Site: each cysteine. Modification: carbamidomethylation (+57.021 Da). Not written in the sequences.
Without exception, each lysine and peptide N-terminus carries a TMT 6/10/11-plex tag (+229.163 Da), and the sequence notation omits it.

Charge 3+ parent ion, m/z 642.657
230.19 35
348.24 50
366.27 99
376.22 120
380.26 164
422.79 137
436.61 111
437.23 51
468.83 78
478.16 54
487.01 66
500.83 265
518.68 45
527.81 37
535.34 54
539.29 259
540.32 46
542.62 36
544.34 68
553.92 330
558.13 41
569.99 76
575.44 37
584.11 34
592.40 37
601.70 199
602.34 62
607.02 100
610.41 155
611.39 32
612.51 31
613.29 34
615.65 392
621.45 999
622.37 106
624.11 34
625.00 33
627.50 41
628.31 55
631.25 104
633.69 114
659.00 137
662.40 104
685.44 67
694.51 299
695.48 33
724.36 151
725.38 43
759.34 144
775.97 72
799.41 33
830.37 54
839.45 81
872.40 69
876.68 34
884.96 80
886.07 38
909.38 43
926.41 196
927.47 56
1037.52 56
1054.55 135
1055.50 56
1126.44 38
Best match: NM(ox)MHIQSDNAYK
Estimated confidence: favoured, 65%
Alternative assignments: NMM(ox)HIQSDNAYK (outside chance, 35%)
These differ only in where the modification sits.
Taxon: Mus musculus
Precursor neutral mass: 1924.949 Da
Annotated peaks, assuming the first: 376.22 = y(1) | 539.29 = y(2) | 610.41 = y(3) | 724.36 = y(4) | 839.45 = y(5) | 926.41 = y(6) | 1054.55 = y(7) | 527.81 = y(7)(2+) | 759.34 = b(4) | 380.26 = b(4)(2+) | 872.40 = b(5) | 436.61 = b(5)(2+) | 500.83 = b(6)(2+) | 544.34 = b(7)(2+) | 601.70 = b(8)(2+) | 659.00 = b(9)(2+) | 694.51 = b(10)(2+) | 775.97 = b(11)(2+) | 592.40 = y(3)-H2O | 1037.52 = y(7)-NH3 | 540.32 = y(2) M+1 | 611.39 = y(3) M+1 | 725.38 = y(4) M+1 | 927.47 = y(6) M+1 | 1055.50 = y(7) M+1

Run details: Source organism: Mus musculus. Digestion protease: trypsin. The peptide ions were fragmented by CID; the mass spectrometer was Orbitrap Fusion Lumos. Fragment tolerance: 0.5 m/z.